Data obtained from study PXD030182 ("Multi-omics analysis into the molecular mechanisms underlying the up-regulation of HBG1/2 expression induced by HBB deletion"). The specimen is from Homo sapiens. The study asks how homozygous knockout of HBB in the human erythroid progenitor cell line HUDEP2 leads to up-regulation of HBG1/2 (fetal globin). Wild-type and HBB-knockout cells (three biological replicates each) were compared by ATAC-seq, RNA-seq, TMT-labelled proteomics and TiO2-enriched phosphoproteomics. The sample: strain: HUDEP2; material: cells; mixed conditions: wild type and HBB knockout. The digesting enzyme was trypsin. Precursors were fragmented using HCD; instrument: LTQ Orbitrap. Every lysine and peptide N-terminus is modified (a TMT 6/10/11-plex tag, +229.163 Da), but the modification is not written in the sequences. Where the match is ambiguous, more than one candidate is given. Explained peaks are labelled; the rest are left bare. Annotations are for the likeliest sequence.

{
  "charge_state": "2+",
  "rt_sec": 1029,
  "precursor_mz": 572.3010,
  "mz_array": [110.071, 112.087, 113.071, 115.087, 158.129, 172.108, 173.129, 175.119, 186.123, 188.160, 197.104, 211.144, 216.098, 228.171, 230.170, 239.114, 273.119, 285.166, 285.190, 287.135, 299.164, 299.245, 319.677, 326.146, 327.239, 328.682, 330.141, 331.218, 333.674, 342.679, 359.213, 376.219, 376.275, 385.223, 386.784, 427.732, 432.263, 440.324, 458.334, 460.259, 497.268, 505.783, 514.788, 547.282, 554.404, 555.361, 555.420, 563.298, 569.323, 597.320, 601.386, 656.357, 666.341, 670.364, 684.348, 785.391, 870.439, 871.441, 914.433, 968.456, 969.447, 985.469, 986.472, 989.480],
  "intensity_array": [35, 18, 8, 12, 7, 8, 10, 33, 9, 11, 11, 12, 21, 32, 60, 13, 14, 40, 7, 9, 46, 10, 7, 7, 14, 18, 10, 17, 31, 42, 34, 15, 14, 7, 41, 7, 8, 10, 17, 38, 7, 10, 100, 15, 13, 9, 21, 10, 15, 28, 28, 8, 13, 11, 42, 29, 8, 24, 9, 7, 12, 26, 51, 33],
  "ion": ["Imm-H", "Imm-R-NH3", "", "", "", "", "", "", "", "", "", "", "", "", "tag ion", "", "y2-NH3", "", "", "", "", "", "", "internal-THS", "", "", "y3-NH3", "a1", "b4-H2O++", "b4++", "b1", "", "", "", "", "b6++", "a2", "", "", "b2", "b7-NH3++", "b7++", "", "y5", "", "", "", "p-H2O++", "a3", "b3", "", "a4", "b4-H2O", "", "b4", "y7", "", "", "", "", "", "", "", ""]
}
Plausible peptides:
#1 ETHSIGRD: 0.98
Modifications: only the fixed ones
Molecular formula: C44[13C]4H79N14[15N]O17
Share of listed intensity explained: 39%
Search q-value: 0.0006
Measured neutral mass: 1142.587 Da